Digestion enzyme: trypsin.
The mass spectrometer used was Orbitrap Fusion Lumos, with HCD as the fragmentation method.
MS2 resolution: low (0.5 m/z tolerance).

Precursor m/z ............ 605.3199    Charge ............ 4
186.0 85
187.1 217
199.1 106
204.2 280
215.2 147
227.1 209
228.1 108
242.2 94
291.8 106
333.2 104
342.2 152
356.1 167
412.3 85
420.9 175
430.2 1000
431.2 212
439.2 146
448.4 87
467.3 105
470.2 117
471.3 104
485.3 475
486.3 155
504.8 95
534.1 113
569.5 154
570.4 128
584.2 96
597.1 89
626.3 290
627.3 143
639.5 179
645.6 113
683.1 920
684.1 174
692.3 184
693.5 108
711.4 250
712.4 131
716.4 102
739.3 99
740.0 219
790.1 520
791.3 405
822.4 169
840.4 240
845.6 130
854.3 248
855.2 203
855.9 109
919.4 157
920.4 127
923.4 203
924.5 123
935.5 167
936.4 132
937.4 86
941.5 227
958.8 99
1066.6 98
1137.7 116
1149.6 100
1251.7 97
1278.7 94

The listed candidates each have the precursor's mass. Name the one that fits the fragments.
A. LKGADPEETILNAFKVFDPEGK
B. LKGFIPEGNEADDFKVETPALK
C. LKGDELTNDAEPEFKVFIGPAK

A, which is LKGADPEETILNAFKVFDPEGK. The b and y ions that match come to 32 for A, 2 for B and 8 for C.

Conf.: very high, 99%
Peak assignments:
y2-NH3 187.1
y2 204.2
b2 242.2
b6(2+) 291.8
y3 333.2
a4 342.2
b7(2+) 356.1
b8(2+) 420.9
y4 430.2
y4 13C 431.2
b5 485.3
b5 13C 486.3
y10(2+) 569.5
y11(2+) 626.3
y17(3+) 645.6
y12(2+) 683.1
y6 692.3
b7 711.4
b7 13C 712.4
y13(2+) or b20(3+) 739.3
y14(2+) 790.1
b8-H2O 822.4
b8 840.4
y8 or y16(2+) 919.4
b9 941.5
y9 1066.6
y10 1137.7
b11-H2O 1149.6
y11 1251.7